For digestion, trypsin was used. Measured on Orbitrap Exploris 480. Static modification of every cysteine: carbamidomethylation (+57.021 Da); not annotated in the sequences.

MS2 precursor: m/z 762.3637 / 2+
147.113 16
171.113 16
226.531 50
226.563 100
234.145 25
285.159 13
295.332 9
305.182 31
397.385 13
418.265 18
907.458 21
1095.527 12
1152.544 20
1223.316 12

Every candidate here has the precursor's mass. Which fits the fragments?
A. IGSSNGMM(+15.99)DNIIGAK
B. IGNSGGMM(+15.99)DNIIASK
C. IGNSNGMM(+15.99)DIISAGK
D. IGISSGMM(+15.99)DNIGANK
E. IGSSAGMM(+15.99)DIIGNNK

IGNSGGMM(+15.99)DNIIASK, candidate B. b and y ions matched: 2 for A, 9 for B, 4 for C, 2 for D and 2 for E.

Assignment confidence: 0.90
Lower-ranked matches: IGNSGGM(+15.99)MDNIIASK (prob. 0.05)
Fragment annotation, assuming the first: y1 = 147.113 | b2 = 171.113 | y2 = 234.145 | b3 = 285.159 | y3 = 305.182 | y4 = 418.265 | y8 = 907.458 | y10 = 1095.527 | y11 = 1152.544